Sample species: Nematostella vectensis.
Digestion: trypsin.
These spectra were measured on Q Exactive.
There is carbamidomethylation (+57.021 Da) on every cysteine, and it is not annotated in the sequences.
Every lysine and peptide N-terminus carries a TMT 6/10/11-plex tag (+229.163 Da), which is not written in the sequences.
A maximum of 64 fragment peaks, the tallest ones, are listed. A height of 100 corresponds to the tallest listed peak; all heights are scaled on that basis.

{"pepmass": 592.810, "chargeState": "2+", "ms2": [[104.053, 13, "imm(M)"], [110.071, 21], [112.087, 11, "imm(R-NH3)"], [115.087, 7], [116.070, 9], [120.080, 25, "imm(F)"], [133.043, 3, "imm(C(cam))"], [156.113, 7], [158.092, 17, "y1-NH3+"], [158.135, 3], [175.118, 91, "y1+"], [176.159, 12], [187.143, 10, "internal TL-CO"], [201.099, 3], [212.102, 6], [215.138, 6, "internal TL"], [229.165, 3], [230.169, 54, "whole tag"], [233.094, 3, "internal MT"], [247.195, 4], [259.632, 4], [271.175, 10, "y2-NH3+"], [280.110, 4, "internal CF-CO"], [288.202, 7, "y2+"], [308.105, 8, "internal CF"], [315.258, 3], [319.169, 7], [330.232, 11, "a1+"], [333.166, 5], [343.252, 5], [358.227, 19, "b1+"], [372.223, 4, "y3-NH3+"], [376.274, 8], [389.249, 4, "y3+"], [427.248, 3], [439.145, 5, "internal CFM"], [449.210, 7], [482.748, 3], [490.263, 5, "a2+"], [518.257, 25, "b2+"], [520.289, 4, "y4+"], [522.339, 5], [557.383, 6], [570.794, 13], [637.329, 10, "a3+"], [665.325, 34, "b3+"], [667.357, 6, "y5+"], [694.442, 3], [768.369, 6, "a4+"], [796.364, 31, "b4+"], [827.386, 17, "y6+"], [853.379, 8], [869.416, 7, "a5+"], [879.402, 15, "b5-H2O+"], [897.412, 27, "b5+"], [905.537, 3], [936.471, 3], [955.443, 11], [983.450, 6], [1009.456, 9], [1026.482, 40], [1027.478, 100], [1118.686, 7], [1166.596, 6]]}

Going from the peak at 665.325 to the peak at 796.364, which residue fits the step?
The observed gap, 131.039, agrees with the residue mass of methionine (M), 131.040.

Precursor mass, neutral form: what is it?
1183.605 Da [(m/z − 1.00728) × 2].

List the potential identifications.
1. QCFMTLR (near certain)

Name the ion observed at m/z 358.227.
m/z 358.227, ion b1+, the first residue (Q), charge 1+.

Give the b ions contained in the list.
b1, b2, b3, b4 and b5.

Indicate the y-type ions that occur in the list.
y1, y2, y3, y4, y5 and y6.

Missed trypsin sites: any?
No.